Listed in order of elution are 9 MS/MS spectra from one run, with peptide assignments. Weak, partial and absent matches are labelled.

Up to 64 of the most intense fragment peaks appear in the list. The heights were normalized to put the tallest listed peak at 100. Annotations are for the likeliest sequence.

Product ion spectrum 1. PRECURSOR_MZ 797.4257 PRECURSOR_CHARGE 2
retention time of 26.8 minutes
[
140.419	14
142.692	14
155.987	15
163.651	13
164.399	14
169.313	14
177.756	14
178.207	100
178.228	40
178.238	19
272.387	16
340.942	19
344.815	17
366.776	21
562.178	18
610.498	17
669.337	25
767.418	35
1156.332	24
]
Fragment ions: -
Putative IDs: unassigned

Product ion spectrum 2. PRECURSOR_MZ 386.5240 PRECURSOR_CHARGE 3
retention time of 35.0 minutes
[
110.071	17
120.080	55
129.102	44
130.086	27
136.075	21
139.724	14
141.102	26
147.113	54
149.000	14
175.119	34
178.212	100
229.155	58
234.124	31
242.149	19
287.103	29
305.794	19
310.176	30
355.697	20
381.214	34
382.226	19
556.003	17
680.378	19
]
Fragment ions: -
Putative IDs: no reliable match

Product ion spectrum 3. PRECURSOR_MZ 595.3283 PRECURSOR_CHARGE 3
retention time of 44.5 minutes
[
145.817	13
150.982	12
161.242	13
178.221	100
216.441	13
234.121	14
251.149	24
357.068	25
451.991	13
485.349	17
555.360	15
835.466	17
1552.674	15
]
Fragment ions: b2 (251.149), y4 (485.349)
Putative IDs: {"HIIQK[GG]SYEADPLKK": "55%"}

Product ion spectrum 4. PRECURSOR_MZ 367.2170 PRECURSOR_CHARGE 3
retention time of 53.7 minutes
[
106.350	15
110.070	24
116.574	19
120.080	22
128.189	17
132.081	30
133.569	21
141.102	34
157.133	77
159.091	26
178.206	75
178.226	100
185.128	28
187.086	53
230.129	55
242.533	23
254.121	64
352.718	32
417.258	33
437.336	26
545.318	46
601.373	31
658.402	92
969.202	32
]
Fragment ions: -
Putative IDs: unassigned

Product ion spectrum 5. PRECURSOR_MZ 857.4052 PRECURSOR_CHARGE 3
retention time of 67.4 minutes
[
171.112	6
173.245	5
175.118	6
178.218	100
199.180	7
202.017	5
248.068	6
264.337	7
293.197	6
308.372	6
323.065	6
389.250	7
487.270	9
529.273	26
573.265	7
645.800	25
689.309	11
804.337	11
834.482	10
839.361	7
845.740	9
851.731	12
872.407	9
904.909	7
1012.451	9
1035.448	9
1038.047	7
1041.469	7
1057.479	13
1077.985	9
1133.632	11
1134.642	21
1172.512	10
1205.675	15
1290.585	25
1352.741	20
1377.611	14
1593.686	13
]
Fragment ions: -
Putative IDs: unassigned

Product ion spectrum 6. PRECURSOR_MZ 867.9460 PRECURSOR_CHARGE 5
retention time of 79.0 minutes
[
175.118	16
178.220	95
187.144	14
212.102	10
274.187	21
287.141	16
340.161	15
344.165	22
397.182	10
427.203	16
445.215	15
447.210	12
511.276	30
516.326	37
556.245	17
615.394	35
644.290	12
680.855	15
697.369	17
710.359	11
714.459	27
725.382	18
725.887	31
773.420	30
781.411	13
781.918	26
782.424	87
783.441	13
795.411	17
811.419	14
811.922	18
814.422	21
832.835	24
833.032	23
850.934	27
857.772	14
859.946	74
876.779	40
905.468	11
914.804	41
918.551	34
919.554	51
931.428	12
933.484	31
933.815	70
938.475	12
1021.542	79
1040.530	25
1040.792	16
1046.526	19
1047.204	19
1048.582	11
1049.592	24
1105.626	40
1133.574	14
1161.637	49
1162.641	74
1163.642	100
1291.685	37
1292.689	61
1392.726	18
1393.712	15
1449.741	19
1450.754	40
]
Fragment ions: -
Putative IDs: no peptide assigned

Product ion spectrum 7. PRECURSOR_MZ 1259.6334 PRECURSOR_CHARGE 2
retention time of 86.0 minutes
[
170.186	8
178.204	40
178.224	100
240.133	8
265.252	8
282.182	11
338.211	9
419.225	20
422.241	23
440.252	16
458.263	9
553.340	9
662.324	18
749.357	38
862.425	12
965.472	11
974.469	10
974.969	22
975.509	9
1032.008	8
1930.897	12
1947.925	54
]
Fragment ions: -
Putative IDs: unknown

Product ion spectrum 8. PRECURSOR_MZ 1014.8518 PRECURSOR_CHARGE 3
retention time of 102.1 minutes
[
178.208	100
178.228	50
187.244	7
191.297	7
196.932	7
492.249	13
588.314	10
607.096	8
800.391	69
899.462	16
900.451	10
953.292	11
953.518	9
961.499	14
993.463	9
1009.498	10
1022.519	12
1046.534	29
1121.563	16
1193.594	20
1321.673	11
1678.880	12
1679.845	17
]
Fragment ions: -
Putative IDs: unidentified

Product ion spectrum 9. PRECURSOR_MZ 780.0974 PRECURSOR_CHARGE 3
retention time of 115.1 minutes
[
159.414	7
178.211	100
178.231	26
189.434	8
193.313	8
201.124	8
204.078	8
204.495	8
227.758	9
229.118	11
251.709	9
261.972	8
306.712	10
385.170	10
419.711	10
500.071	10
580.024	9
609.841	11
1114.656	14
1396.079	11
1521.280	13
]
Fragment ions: y10 (1114.656), b2 (229.118), a2 (201.124)
Putative IDs: {"DLLAGPSWAK[GG]ALEEAGTILLR": "50%"}

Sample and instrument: Sampled organism(s): Homo sapiens. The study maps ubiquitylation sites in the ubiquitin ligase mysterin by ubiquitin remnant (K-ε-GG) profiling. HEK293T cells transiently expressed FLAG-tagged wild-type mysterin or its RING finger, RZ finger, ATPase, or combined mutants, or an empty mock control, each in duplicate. Conditions of this sample: strain: HEK293T; material: cells; genotype: mysterin RING finger mutant (H4014N) overexpression; extract: K-ε-GG ubiquitin remnant peptide enrichment. The digest was prepared with trypsin. Tandem mass spectra were obtained on Orbitrap Fusion Lumos by means of HCD fragmentation.